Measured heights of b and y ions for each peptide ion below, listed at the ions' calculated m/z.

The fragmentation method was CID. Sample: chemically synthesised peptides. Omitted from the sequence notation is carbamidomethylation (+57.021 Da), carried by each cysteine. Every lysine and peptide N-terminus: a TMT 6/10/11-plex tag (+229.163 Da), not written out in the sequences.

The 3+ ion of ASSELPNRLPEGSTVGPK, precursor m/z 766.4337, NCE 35
301.207 7 b1
376.276 16 y1
388.239 6 b2
473.328 26 y2
475.271 5 b3
530.350 48 y3
542.801 41 b8^2
550.811 9 y9^2
599.343 17 b9^2
604.314 44 b4
607.353 2 y10^2
629.418 17 y4
647.869 5 b10^2
685.404 6 y11^2
712.391 78 b11^2
717.398 44 b5
730.466 100 y5
740.901 18 b12^2
742.425 15 y12^2
784.418 9 b13^2
790.952 29 y13^2
814.451 2 b6
817.498 6 y6
834.941 20 b14^2
847.494 39 y14^2
874.520 34 y7
884.476 20 b15^2
912.015 7 y15^2
912.986 28 b16^2
928.494 4 b7
955.531 20 y16^2
961.513 5 b17^2
999.047 18 y17^2
1003.562 4 y8
1084.595 5 b8
1100.615 29 y9
1197.679 2 b9
1213.699 10 y10
1423.774 5 b11
1767.944 2 b15

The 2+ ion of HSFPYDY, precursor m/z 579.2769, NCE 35
182.081 6 y1
297.108 4 y2
349.695 3 b4^2
367.229 3 b1
431.226 8 b5^2
454.261 6 b2
460.171 3 y3
488.740 100 b6^2
557.224 65 y4
601.330 54 b3
698.382 1 b4
704.293 3 y5
791.325 2 y6
861.446 11 b5
976.473 9 b6

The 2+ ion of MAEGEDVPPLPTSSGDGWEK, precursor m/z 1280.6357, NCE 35
361.211 1 b1
376.276 3 y1
432.248 2 b2
505.318 2 y2
561.290 7 b3
618.312 3 b4
747.354 8 b5
748.419 38 y4
800.414 9 y13^2
862.381 100 b6
863.446 27 y5
920.468 4 y6
961.450 86 b7
1007.500 5 y7
1058.503 6 b8
1094.532 4 y8
1195.579 1 y9
1268.639 5 b10
1292.632 18 y10
1405.716 3 y11
1466.740 1 b12
1502.769 8 y12
1553.772 1 b13
1599.822 88 y13
1697.825 2 b15
1698.890 16 y14
1812.852 12 b16
1813.917 7 y15
1999.981 1 y17